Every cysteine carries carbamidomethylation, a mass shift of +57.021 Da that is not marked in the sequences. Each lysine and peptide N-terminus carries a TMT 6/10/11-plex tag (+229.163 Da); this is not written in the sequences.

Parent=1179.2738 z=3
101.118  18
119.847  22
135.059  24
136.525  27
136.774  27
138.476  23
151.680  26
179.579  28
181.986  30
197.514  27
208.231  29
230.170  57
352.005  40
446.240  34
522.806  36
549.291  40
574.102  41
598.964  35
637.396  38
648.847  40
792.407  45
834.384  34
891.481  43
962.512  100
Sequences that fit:
1. FGDATAVAPPVCLLPNSHYEQVMTAFGGK (confidence 60%)
Measured neutral mass: 3534.800 Da
Ion assignments: 230.17 is tag ion, 549.29 is b3, 637.40 is y4, 648.85 is y10++, 792.41 is b6, 891.48 is b7, 962.51 is b8

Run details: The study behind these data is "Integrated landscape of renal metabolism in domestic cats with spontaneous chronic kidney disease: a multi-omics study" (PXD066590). Biological source: Felis catus. The digestion used trypsin. Spectrometer: Orbitrap Fusion Lumos.